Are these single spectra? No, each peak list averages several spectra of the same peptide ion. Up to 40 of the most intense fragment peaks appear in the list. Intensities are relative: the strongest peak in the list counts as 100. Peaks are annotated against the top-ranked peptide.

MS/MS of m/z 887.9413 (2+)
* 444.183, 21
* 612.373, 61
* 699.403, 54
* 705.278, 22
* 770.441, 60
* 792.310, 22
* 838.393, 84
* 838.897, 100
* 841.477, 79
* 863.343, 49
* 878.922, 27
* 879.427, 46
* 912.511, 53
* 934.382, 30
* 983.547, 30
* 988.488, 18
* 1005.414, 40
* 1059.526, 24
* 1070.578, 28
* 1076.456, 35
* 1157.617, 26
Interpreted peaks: 612.373 -> y_5; 699.403 -> y_6; 770.441 -> y_7; 841.477 -> y_8; 912.511 -> y_9; 983.547 -> y_10; 1070.578 -> y_11; 1157.617 -> y_12; 838.393 -> y_17(2+); 444.183 -> b_4; 705.278 -> b_7; 792.310 -> b_8; 863.343 -> b_9; 934.382 -> b_10; 1005.414 -> b_11; 1076.456 -> b_12; 878.922 -> p-H2O(2+); 838.897 -> y_17(2+)+i; 879.427 -> p-H2O(2+)+i
Proposed sequence: VPC(+57.02)SSSSSAAAASPVQLR - 99%
Mods: carbamidomethylation on C3
Molecular formula: C72H123N23O27S
Calculated mass: 1773.8679 Da
Intensity explained: 95%

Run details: Sample from Zea mays. These are CID spectra.